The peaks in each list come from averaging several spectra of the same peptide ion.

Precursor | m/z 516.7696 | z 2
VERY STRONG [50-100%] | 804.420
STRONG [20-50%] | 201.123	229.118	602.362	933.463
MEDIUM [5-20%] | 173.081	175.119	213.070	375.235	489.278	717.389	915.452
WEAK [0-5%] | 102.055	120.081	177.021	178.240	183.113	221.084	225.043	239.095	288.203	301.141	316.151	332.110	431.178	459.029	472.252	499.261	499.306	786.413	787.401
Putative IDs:
1) VESDINSLR - 0.50
2) VESDINSIR - 0.50
Peak assignments under the best match: 804.420 y_7 | 201.123 a_2 | 229.118 b_2 | 933.463 y_8 | 602.362 y_5 | 489.278 y_4 | 717.389 y_6 | 915.452 y_8-H2O | 175.119 y_1 | 375.235 y_3 | 102.055 immonium E | 472.252 y_4-NH3 | 316.151 b_3 | 431.178 b_4 | 787.401 y_7-NH3 | 786.413 y_7-H2O | 288.203 y_2 | 332.110 internal-ESD

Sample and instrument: Material from Homo sapiens was analysed. Method used for fragmentation: HCD.